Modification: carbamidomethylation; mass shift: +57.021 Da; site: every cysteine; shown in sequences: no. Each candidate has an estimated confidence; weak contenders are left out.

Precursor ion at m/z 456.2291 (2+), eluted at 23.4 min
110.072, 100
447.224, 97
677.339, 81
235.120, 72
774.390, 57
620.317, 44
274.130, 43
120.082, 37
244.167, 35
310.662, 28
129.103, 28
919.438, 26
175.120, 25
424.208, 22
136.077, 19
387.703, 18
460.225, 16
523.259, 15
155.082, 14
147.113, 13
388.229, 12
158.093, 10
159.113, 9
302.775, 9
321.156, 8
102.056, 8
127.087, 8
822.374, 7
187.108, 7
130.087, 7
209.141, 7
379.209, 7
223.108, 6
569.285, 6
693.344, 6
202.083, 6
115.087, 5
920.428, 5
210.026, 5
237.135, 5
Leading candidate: HPGPGSFGR
Probability: 0.99
Mass error: +3.0 ppm
Bond coverage: 6 of 8
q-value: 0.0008
Neutral mass: 910.444 Da
Marked peaks:
110.072, 100 [imm. H]
447.224, 97 [precursor-H2O++]
677.339, 81 [y7]
235.120, 72 [b2]
774.390, 57 [y8]
620.317, 44 [y6]
274.130, 43 [b3-H2O]
120.082, 37 [imm. F]
244.167, 35 [unassigned]
310.662, 28 [y6++]
129.103, 28 [unassigned]
919.438, 26 [unassigned]
175.120, 25 [y1]
424.208, 22 [unassigned]
136.077, 19 [unassigned]
387.703, 18 [y8++]
460.225, 16 [unassigned]
523.259, 15 [y5]
155.082, 14 [internal PG]
147.113, 13 [unassigned]
388.229, 12 [unassigned]
158.093, 10 [y1-NH3]
159.113, 9 [unassigned]
302.775, 9 [unassigned]
321.156, 8 [unassigned]
102.056, 8 [unassigned]
127.087, 8 [internal PG-CO]
822.374, 7 [unassigned]
187.108, 7 [unassigned]
130.087, 7 [unassigned]
209.141, 7 [unassigned]
379.209, 7 [y3]
223.108, 6 [unassigned]
569.285, 6 [unassigned]
693.344, 6 [unassigned]
202.083, 6 [unassigned]
115.087, 5 [unassigned]
920.428, 5 [unassigned]
210.026, 5 [unassigned]
237.135, 5 [unassigned]

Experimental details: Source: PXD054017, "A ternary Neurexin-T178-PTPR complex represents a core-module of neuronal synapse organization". The study's record names Mus musculus and Rattus norvegicus. Protease used: trypsin. The data were collected using HCD fragmentation.